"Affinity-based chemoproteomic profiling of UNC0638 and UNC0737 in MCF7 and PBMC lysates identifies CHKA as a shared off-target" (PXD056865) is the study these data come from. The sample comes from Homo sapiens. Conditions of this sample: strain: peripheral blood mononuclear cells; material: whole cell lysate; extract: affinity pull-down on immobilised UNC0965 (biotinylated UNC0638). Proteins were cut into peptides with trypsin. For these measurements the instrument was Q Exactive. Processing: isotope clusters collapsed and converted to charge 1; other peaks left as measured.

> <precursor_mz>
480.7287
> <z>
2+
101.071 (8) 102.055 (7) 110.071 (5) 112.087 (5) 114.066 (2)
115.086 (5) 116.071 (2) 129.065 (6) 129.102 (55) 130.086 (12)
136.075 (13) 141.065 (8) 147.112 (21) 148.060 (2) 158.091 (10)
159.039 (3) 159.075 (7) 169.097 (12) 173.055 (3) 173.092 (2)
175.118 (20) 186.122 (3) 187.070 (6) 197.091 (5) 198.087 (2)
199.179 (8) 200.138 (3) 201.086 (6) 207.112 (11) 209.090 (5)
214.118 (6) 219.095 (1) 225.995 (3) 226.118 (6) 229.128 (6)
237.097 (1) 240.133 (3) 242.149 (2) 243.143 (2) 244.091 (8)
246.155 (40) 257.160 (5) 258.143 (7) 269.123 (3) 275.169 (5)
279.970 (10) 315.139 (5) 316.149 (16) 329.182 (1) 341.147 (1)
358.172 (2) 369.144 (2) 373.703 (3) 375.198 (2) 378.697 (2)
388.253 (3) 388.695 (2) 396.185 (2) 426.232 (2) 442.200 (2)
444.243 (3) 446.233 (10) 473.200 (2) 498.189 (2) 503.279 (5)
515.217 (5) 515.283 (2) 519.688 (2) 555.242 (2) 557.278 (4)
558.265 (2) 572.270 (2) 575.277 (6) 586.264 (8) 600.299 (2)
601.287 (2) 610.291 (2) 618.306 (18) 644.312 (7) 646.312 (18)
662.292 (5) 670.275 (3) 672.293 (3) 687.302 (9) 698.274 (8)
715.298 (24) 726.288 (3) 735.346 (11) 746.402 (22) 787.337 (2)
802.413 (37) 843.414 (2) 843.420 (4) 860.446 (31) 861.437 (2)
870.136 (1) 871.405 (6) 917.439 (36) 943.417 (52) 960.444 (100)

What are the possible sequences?
(carb)-DRAEAEAR
Match confidence: 85%

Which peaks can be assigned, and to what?
175.118	y1
246.155	y2
375.198	y3
446.233	y4
575.277	y5
646.312	y6
802.413	y7
159.039	b1
315.139	b2
515.217	b4
715.298	b6
158.091	y1-NH3
229.128	y2-NH3
358.172	y3-NH3
498.189	b4-NH3
698.274	b6-NH3
687.302	a6
960.444	precursor
102.055	imm(E)
112.087	imm(R-NH3)

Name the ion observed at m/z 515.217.
Ion b4 is the peak at m/z 515.217: the first 4 residues (DRAE), charge 1+.

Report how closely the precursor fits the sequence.
The calculated m/z comes out at 480.7283, for an error of +0.8 ppm.

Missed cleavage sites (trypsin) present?
1; cleavage was missed after R2.

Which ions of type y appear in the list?
y1, y2, y3, y4, y5, y6 and y7.